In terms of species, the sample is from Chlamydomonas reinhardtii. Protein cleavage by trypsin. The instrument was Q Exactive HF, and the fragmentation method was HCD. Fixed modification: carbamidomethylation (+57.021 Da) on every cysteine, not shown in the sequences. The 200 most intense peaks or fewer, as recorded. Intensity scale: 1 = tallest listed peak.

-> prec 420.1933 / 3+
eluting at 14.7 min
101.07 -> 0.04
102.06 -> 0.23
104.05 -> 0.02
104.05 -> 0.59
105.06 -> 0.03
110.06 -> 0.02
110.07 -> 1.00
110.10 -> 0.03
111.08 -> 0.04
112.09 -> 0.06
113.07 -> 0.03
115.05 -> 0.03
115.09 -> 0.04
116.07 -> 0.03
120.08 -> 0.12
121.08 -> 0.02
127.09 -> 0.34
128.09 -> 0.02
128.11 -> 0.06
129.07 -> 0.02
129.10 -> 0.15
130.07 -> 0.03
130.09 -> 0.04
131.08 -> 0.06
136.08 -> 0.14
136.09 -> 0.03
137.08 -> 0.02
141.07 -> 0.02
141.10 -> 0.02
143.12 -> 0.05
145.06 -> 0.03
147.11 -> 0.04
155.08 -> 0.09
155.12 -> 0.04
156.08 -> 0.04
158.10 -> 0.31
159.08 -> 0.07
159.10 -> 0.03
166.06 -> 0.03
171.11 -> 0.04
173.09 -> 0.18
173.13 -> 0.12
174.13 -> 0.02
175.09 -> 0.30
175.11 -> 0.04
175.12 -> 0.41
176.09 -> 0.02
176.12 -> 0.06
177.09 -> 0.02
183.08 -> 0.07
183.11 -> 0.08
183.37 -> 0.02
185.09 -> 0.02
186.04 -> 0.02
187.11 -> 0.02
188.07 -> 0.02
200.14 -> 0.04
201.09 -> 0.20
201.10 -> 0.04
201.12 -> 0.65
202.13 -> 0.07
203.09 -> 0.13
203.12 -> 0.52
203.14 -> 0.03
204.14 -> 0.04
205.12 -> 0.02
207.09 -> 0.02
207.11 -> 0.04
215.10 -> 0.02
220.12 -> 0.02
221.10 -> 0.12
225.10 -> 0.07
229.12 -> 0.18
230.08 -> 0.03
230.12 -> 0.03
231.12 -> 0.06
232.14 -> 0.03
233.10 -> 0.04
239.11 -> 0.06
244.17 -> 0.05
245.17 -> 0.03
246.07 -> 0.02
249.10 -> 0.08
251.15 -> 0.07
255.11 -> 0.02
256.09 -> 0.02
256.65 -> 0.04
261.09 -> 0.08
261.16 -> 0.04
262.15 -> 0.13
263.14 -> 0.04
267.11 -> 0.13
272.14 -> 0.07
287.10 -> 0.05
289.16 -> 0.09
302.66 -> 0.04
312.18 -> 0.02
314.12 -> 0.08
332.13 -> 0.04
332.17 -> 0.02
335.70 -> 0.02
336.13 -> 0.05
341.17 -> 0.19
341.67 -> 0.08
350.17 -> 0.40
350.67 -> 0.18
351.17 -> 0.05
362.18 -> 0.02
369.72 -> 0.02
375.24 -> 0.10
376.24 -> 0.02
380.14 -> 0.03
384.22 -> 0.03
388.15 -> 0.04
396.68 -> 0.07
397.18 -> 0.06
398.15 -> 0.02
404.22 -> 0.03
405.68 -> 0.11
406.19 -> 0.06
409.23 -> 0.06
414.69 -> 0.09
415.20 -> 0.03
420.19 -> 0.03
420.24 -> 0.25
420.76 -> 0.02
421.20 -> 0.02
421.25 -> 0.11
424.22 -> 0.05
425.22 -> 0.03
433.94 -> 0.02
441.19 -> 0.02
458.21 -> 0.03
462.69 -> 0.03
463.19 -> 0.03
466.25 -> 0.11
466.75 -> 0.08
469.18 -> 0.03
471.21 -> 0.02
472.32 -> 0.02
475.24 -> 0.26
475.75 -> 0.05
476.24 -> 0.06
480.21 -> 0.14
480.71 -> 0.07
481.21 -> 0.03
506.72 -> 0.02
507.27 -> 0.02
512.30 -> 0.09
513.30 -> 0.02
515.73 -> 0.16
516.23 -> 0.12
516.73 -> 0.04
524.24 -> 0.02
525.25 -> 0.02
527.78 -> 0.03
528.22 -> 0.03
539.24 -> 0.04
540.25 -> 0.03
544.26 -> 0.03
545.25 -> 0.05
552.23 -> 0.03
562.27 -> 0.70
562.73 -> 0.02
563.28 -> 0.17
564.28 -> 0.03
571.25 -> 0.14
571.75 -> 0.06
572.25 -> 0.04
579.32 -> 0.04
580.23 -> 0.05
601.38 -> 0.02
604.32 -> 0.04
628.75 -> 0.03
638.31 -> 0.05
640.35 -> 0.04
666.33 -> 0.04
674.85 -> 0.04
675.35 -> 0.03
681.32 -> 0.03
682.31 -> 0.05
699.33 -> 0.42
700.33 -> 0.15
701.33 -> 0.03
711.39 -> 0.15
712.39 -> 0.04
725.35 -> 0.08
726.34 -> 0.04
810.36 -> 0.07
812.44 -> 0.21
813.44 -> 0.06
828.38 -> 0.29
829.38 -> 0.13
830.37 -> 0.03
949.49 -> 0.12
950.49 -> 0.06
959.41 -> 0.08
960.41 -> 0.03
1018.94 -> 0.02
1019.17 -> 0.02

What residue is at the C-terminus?
The residue is arginine (R).

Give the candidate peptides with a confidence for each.
1. VEAMEHSWNR: 0.99

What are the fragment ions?
102.06,imm E
104.05,imm M
105.06,imm M isotope
110.07,imm H
111.08,imm H isotope
112.09,imm R-NH3
173.09,int EA-CO
175.09,int AM-CO
175.12,y1
176.09,int AM-CO isotope
176.12,y1 isotope
183.08,int EA-H2O
201.09,int EA
201.12,a2
202.13,a2 isotope
203.09,int AM
207.09,int HS-H2O
225.10,int HS
229.12,b2
230.12,b2 isotope
233.10,int ME-CO
239.11,int EH-CO
249.10,int EH-H2O
261.09,int ME
267.11,int EH
272.14,y2-NH3
289.16,y2
314.12,int EAM-H2O
332.13,int EAM
341.17,y5-H2O++
341.67,y5-H2O++ isotope
350.17,y5++
350.67,y5++ isotope
351.17,y5++ 2nd isotope
405.68,y6-H2O++
406.19,y6-H2O++ isotope
414.69,y6++
415.20,y6++ isotope
420.19,p+++
458.21,y3-NH3
469.18,int AMEH
471.21,y7-H2O++
475.24,y3
476.24,y3 isotope
480.21,y7++
480.71,y7++ isotope
481.21,y7++ 2nd isotope
506.72,y8-H2O++
515.73,y8++
516.23,y8++ isotope
516.73,y8++ 2nd isotope
544.26,y4-H2O
545.25,y4-NH3
562.27,y4
563.28,y4 isotope
564.28,y4 2nd isotope
571.25,y9-H2O++
571.75,y9-H2O++ isotope
572.25,y9-H2O++ 2nd isotope
681.32,y5-H2O
682.31,y5-NH3
699.33,y5
700.33,y5 isotope
810.36,y6-H2O
828.38,y6
829.38,y6 isotope
830.37,y6 2nd isotope
959.41,y7
Probable co-eluting peptide: MVTGDNIHTAQHISR, 4+, precursor 420.71. Ions: b2 231.12, y2 262.15, b3 332.17, y3 375.24, y4 512.30, y5 640.35, y6 711.39, y7 812.44, y8 949.49